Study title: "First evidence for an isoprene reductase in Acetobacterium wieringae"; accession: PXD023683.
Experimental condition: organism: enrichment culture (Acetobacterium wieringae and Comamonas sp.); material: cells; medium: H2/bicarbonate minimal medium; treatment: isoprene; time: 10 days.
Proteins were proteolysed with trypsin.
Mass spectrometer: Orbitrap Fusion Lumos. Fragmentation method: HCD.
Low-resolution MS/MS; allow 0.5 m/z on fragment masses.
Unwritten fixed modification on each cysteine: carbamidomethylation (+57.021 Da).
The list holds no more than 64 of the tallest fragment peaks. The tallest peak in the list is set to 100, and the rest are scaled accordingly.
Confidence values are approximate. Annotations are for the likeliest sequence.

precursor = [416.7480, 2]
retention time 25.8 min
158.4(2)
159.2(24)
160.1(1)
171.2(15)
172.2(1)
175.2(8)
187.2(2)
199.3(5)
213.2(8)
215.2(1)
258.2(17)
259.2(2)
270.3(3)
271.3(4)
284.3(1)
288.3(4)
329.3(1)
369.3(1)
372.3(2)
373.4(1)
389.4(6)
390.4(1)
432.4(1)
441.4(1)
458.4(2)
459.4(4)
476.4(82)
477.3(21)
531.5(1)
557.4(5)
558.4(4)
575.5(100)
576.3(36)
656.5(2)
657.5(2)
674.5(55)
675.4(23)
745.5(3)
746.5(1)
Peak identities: y5 575.5, y4 476.4, y6 674.5, y5 13C 576.3, b2 159.2, y6 13C 675.4, y4 13C 477.3, b3 258.2, y1 175.2, y3 389.4, y5-H2O 557.4, y2-NH3 271.3, y4-NH3 459.4, y2 288.3, y7 745.5, y2-H2O 270.3, y3-NH3 372.3, y7 13C 746.5, y3 13C 390.4
Candidate: SAVVSTIR
Reliability: secure, 99%
Modifications: none
Calculated monoisotopic mass: 831.4814 Da
Backbone bonds with an ion: 7 of 7
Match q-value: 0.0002
Residues whose order the peaks leave open: none